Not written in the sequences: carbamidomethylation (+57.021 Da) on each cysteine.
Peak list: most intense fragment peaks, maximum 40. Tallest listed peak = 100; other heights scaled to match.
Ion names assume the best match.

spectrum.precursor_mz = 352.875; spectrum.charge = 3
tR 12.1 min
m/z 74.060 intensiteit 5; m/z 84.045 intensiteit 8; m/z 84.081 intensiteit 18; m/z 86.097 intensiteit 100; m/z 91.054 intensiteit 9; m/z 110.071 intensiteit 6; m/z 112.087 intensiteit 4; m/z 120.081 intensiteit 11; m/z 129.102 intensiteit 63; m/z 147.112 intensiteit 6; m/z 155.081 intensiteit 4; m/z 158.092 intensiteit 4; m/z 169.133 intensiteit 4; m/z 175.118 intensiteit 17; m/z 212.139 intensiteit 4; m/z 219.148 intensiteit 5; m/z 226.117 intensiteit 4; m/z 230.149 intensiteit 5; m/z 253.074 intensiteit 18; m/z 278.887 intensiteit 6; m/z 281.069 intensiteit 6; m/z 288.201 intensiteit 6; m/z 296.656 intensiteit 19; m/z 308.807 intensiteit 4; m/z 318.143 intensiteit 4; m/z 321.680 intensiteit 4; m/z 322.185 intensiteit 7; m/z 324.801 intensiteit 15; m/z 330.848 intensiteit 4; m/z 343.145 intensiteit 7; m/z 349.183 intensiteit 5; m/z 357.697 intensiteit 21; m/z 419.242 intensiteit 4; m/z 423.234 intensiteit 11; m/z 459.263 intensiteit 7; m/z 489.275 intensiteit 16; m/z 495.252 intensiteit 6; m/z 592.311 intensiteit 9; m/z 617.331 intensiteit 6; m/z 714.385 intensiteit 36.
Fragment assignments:
  175.118 y1 +R
  489.275 y5
  617.331 y6 +Q
  714.385 y7 +P
  357.697 y7++
  158.092 y1-NH3
  349.183 y7-NH3++
  212.139 internal-TK-H2O
  226.117 internal-PQ
  230.149 internal-TK
  74.060 T immonium
  84.045 Q-NH3 immonium
  84.081 K-NH3 immonium
  86.097 L/I immonium
  112.087 R-NH3 immonium
Peptide: LTKPQGSLGR [90%]
Calculated mass: 1055.6087 Da
Backbone bonds with an ion: 4 of 9
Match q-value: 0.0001
From protein: Nicotinate-nucleotide--dimethylbenzimidazole phosphoribosyltransferase (cobT, A0A0K2GCC8)
Position in protein: 29-38
Species: Nitrospira moscoviensis
Precursor neutral mass: 1055.603 Da
Residues the ladder does not order: L1-K3, G6-G9

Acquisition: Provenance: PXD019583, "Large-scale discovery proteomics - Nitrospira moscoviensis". Sample source (organism): Nitrospira moscoviensis. Sample details: run type: fraction series; strain: M-1; genome: NZ_CP011801.1; material: cells; medium: NOB mineral salts medium with nitrite; setting: membrane bioreactor, steady state; extract: soluble protein fraction, high pH reversed-phase fractionated; fraction: high pH fraction 4. The proteins had been digested by trypsin. The mass spectrometer was Q Exactive.